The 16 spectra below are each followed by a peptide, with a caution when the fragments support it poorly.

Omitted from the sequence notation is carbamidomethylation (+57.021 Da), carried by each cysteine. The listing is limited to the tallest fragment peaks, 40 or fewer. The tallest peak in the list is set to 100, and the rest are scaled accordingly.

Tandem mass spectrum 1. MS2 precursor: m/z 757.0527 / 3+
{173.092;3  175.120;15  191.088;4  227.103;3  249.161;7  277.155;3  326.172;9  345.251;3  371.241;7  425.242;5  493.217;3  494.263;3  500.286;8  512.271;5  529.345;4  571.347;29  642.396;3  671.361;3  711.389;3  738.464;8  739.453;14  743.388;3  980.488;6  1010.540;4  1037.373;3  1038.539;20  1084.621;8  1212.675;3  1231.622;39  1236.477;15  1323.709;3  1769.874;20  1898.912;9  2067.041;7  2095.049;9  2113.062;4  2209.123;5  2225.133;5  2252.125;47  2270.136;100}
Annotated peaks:
- y1, 175.12
- y3, 371.24
- y4, 500.29
- y10, 1231.62
- y18, 2113.06
- b6, 711.39
- b9, 1038.54
- b15, 1769.87
- b16, 1898.91
- b18, 2095.05
- y8-NH3, 980.49
- a9, 1010.54
- a18, 2067.04
- internal EPV, 326.17
Ranking:
1. RQQAQVPTEPHPERDEPVR (highly likely, 90%)
Modifications: none
Backbone bonds with an ion: 6 of 18
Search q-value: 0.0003

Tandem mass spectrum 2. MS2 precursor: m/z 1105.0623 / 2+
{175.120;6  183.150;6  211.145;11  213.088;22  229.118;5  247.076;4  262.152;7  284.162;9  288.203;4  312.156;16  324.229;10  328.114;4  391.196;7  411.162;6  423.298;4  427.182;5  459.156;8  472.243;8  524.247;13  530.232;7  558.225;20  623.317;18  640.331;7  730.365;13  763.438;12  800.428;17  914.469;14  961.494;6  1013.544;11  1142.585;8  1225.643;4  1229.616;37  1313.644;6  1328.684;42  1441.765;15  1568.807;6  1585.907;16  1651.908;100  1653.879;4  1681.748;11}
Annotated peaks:
- y1, 175.12
- y3, 391.20
- y7, 800.43
- y8, 914.47
- y9, 1013.54
- y10, 1142.59
- y11, 1229.62
- y12, 1328.68
- y13, 1441.77
- y15, 1651.91
- b2, 247.08
- b4, 459.16
- b5, 558.23
- a5, 530.23
- internal PL-CO, 183.15
- internal PL, 211.15
- internal DP, 213.09
- internal EV, 229.12
- internal PDV, 312.16
- internal PLI, 324.23
- internal DPD, 328.11
- internal VPLI, 423.30
- internal DPDV, 427.18
Ranking:
1. MDPDVPLIVSEVNPQAISER (almost certain, 99%)
Modifications: none
Backbone bonds with an ion: 12 of 19
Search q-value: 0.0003

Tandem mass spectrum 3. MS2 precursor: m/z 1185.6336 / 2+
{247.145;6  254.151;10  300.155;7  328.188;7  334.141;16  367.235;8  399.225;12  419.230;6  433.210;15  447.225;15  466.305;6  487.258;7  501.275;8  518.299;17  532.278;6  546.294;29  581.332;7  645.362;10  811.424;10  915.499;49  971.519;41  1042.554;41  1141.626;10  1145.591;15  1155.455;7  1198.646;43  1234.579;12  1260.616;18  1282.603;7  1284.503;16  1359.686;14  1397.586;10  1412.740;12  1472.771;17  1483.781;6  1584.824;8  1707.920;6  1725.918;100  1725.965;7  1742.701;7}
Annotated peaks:
- y9, 915.50
- y11, 1145.59
- y12, 1260.62
- y13, 1359.69
- y14, 1472.77
- y17, 1725.92
- b2, 247.15
- b4, 433.21
- b5, 546.29
- b6, 645.36
- a5, 518.30
- internal VPG, 254.15
- internal ADL, 300.16
- internal DLV, 328.19
- internal FAD, 334.14
- internal LVPG, 367.24
- internal ADLV, 399.23
- internal FADL, 447.23
- internal PGVLV, 466.31
- internal PGVLVD, 581.33
Ranking:
1. VFADLVPGVLVDTEPGAMDALLK (highly likely, 90%)
Modifications: none
Backbone bonds with an ion: 9 of 22
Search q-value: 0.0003

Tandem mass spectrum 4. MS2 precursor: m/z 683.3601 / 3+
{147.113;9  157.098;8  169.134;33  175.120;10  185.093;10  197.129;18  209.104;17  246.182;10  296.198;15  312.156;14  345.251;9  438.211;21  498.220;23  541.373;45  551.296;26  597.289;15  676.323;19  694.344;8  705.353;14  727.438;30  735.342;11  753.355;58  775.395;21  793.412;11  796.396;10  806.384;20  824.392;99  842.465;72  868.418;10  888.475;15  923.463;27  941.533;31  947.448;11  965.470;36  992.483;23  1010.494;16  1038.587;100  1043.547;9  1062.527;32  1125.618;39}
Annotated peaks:
- y1, 147.11
- y2, 246.18
- y3, 345.25
- y5, 541.37
- y7, 727.44
- y8, 842.47
- y9, 941.53
- y10, 1038.59
- y11, 1125.62
- b2, 209.10
- b5, 438.21
- b6, 551.30
- b8, 753.36
- b9, 824.39
- b10, 923.46
- b11, 1010.49
- b8-H2O, 735.34
- b9-H2O, 806.38
- b11-H2O, 992.48
- a9, 796.40
- internal SP-CO, 157.10
- internal PV-CO, 169.13
- internal SP, 185.09
- internal PV, 197.13
- internal PVV, 296.20
- internal PVD, 312.16
- internal PVDGE, 498.22
Ranking:
1. AHTGAISDAVSPVDGEPVVVK (almost certain, 99%)
Modifications: none
Backbone bonds with an ion: 14 of 20
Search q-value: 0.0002

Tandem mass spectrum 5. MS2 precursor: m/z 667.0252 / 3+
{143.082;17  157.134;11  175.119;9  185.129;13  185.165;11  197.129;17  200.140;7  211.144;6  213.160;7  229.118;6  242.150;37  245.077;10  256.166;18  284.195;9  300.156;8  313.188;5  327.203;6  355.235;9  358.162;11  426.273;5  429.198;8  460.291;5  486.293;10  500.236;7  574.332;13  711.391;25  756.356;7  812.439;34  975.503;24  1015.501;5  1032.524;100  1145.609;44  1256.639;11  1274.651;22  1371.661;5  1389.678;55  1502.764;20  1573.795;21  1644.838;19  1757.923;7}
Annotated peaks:
- y1, 175.12
- y4, 460.29
- y5, 574.33
- y6, 711.39
- y7, 812.44
- y8, 975.50
- y9, 1032.52
- y10, 1145.61
- y11, 1274.65
- y12, 1389.68
- y13, 1502.76
- y14, 1573.80
- y15, 1644.84
- y16, 1757.92
- b2, 143.08
- b3, 242.15
- b4, 355.24
- b5, 426.27
- y9-NH3, 1015.50
- y11-H2O, 1256.64
- y12-H2O, 1371.66
- internal LA-CO, 157.13
- internal LA, 185.13
- internal VL-CO, 185.17
- internal VL, 213.16
- internal ID, 229.12
- internal DE, 245.08
- internal LAA, 256.17
- internal AVL, 284.20
- internal AID, 300.16
- internal IDE, 358.16
- internal AIDE, 429.20
Ranking:
1. AAVLAAIDELGYTHNTLAR (almost certain, 99%)
Modifications: none
Backbone bonds with an ion: 15 of 18
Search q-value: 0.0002

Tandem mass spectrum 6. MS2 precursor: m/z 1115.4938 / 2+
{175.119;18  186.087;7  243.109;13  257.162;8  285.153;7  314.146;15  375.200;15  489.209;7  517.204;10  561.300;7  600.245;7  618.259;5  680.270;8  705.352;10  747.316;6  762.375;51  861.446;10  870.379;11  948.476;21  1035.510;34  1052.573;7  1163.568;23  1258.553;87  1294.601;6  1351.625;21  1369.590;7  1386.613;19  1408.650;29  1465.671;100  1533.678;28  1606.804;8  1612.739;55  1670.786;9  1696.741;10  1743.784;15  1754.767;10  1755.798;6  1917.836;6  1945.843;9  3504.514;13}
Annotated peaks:
- y1, 175.12
- y3, 375.20
- y5, 561.30
- y7, 705.35
- y8, 762.38
- y9, 861.45
- y10, 948.48
- y11, 1035.51
- y12, 1163.57
- y13, 1294.60
- y14, 1351.63
- y15, 1408.65
- y16, 1465.67
- y17, 1612.74
- y18, 1743.78
- y20, 1945.84
- b4, 285.15
- b7, 618.26
- b7-H2O, 600.25
- b8-H2O, 747.32
- a4, 257.16
Ranking:
1. GGGLSDMFGGGMQSSVGGSSVAER (almost certain, 99%)
Modifications: none
Backbone bonds with an ion: 16 of 23
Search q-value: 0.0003

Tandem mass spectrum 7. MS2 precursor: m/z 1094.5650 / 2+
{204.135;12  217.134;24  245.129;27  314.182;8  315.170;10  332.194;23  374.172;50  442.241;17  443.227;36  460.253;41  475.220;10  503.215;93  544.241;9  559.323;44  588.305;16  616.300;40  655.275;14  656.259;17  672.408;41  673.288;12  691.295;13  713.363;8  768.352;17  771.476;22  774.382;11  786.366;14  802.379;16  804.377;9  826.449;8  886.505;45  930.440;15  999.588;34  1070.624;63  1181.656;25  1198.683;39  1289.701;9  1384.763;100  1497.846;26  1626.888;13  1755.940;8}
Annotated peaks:
- y2, 204.14
- y3, 332.19
- y4, 460.25
- y5, 559.32
- y6, 672.41
- y7, 771.48
- y8, 886.51
- y9, 999.59
- y10, 1070.62
- y11, 1198.68
- y12, 1384.76
- y13, 1497.85
- y14, 1626.89
- y15, 1755.94
- b6, 691.30
- b7, 804.38
- y3-H2O, 314.18
- y3-NH3, 315.17
- y4-H2O, 442.24
- y4-NH3, 443.23
- y11-NH3, 1181.66
- b5-H2O, 544.24
- b6-H2O, 673.29
- b7-H2O, 786.37
- internal PF-CO, 217.13
- internal PF, 245.13
- internal PFE, 374.17
- internal TPFE, 475.22
- internal PFEE, 503.22
- internal PFEEI, 616.30
- internal PFEEIW, 802.38
Ranking:
1. STPFEEIWQAIDVLVQQGK (almost certain, 99%)
Modifications: none
Backbone bonds with an ion: 14 of 18
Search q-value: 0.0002

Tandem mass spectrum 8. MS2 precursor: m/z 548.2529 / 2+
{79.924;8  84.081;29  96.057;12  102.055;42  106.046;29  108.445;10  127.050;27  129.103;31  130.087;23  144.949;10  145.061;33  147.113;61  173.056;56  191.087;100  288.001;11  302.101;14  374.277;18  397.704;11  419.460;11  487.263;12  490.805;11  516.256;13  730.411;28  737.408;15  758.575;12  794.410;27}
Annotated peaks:
- y1, 147.11
- y3, 374.28
- y7, 794.41
- y7²⁺, 397.70
- b2, 173.06
- b3, 302.10
- y1-H2O, 129.10
- y1-NH3, 130.09
- y7-CH4SO, 730.41
- a2, 145.06
- parent-CH4SO²⁺, 516.26
- imm(K-NH3), 84.08
- imm(E), 102.06
Ranking:
1. GDESAM[Oxidation]DKVK (highly likely, 90%)
Modifications: oxidation on M6
Backbone bonds with an ion: 4 of 9
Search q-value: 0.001

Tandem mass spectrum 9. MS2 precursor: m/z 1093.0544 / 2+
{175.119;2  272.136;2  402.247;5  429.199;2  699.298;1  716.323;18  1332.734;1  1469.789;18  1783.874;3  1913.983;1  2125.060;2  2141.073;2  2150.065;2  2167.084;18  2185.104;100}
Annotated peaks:
- y1, 175.12
- y3, 402.25
- y12, 1332.73
- y13, 1469.79
- y17, 1913.98
- b2, 272.14
- b6, 716.32
- b16, 1783.87
- b6-NH3, 699.30
- parent, 2185.10
Ranking:
1. RDETVDHGLALFLSNDNLR (highly likely, 90%)
Modifications: none
Backbone bonds with an ion: 5 of 18
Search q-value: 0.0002

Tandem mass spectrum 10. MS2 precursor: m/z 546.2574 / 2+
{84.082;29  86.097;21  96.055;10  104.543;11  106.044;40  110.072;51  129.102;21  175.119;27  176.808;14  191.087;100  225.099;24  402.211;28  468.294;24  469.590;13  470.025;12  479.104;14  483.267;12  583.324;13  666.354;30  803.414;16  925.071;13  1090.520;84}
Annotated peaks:
- y1, 175.12
- y4, 468.29
- y5, 583.32
- b2, 225.10
- y6-CH4SO, 666.35
- y7-CH4SO, 803.41
- imm(H), 110.07
Ranking:
1. SHHM[Oxidation]DVPPR (almost certain, 99%)
Modifications: oxidation on M4
Backbone bonds with an ion: 4 of 8
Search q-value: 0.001

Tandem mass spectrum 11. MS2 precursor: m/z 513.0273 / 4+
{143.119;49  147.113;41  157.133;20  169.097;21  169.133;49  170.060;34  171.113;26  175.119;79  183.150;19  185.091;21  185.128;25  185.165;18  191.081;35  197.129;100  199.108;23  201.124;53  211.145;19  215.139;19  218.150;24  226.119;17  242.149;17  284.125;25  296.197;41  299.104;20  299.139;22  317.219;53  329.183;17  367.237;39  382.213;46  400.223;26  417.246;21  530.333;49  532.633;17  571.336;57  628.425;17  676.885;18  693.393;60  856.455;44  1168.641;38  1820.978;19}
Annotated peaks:
- y1, 175.12
- y3, 400.22
- y9, 1168.64
- y11²⁺, 676.89
- y15, 1820.98
- a2, 201.12
Ranking:
1. DLPEEIALPFDRPRPQR (highly likely, 90%)
Modifications: none
Backbone bonds with an ion: 5 of 16
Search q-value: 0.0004

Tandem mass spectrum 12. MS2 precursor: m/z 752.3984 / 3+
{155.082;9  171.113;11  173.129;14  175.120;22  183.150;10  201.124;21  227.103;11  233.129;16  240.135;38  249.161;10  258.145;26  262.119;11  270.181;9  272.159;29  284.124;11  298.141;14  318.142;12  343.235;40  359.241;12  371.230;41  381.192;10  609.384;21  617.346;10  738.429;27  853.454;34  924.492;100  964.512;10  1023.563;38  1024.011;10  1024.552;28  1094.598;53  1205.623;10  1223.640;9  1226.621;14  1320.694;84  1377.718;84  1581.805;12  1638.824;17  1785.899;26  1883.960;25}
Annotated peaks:
- y1, 175.12
- y3, 359.24
- y5, 609.38
- y6, 738.43
- y7, 853.45
- y8, 924.49
- y9, 1023.56
- y10, 1094.60
- y11, 1223.64
- y12, 1320.69
- y13, 1377.72
- y15, 1581.81
- y16, 1638.82
- y17, 1785.90
- b2, 201.12
- b3, 258.15
- b4, 371.23
- y11-H2O, 1205.62
- b3-H2O, 240.14
- a2, 173.13
- a4, 343.24
- internal GP, 155.08
- internal GL, 171.11
- internal PE, 227.10
- internal FGG, 262.12
- internal GLV, 270.18
- internal TGL, 272.16
- internal GPE, 284.12
- internal PEA, 298.14
Ranking:
1. VTGLVFGGFGPEAVADEHLLAR (almost certain, 99%)
Modifications: none
Backbone bonds with an ion: 17 of 21
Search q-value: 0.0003

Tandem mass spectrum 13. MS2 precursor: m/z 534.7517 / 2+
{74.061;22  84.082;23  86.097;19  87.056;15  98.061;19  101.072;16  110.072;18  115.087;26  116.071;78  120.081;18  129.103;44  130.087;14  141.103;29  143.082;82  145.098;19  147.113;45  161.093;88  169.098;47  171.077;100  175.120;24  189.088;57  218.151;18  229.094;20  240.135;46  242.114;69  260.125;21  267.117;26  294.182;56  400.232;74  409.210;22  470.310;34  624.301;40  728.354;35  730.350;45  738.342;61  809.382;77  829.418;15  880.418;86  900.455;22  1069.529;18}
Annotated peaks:
- y1, 147.11
- y2, 294.18
- y3, 409.21
- y5, 624.30
- y6, 738.34
- y7, 809.38
- y8, 880.42
- b2, 189.09
- b3, 260.13
- y1-H2O, 129.10
- y1-NH3, 130.09
- b2-H2O, 171.08
- b3-H2O, 242.11
- a2, 161.09
- internal AA-CO, 115.09
- internal AA, 143.08
- imm(T), 74.06
- imm(K-NH3), 84.08
- imm(N), 87.06
- imm(Q), 101.07
- imm(F), 120.08
Ranking:
1. STAANSQDFK (almost certain, 99%)
Modifications: none
Backbone bonds with an ion: 7 of 9
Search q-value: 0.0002

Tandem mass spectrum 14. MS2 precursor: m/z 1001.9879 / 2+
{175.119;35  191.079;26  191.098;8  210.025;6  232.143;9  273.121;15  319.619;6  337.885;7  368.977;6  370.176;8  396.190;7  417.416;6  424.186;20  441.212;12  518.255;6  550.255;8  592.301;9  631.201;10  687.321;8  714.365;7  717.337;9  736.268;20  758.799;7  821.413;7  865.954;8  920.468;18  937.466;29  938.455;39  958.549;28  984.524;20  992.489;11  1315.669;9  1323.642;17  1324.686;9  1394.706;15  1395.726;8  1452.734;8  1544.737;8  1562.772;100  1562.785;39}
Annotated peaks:
- y6, 592.30
- y9, 821.41
- y10, 920.47
- y15, 1323.64
- y16, 1394.71
- y18, 1562.77
- y20²⁺, 865.95
- b3, 273.12
- b4, 370.18
- b5, 441.21
- y8-NH3, 717.34
- y18-H2O, 1544.74
- b5-NH3, 424.19
Ranking:
1. TGNPAPAAGTGTSVSAASAASEK (highly likely, 90%)
Modifications: none
Backbone bonds with an ion: 8 of 22
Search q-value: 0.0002

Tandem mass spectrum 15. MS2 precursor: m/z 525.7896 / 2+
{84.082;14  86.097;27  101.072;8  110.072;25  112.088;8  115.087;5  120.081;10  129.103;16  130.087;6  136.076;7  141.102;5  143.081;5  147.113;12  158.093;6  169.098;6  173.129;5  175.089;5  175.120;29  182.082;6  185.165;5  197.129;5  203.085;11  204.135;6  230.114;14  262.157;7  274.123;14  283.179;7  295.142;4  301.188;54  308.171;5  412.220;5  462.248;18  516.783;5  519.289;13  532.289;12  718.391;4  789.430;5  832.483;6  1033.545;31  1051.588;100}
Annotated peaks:
- y1, 175.12
- y5, 519.29
- b4, 532.29
- b6, 718.39
- b7, 789.43
- y1-NH3, 158.09
- parent-H2O²⁺, 516.78
- imm(L/I), 86.10
- imm(R-NH3), 112.09
- imm(F), 120.08
Ranking:
1. RIFDSVASR (almost certain, 99%)
Modifications: none
Backbone bonds with an ion: 4 of 8
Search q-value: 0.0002

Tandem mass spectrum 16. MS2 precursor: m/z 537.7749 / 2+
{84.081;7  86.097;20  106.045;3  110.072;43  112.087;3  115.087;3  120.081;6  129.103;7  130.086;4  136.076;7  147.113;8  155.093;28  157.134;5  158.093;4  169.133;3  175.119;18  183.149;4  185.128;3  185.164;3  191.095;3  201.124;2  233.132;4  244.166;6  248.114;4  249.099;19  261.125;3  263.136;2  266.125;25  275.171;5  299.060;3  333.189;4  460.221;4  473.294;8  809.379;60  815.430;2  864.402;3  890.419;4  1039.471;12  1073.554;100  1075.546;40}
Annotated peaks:
- y1, 175.12
- y8, 890.42
- b2, 185.13
- y1-NH3, 158.09
- a2, 157.13
- imm(L/I), 86.10
- imm(R-NH3), 112.09
Ranking:
1. LAEDTAALDR (about even, 45%)

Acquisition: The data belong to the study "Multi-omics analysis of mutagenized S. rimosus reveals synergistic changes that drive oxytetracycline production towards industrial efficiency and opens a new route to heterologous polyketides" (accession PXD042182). The sample was sourced from Streptomyces rimosus subsp. rimosus. The sample was digested using trypsin. Instrument | Q Exactive HF. Charge deconvolution was applied to those fragments whose charge was readable.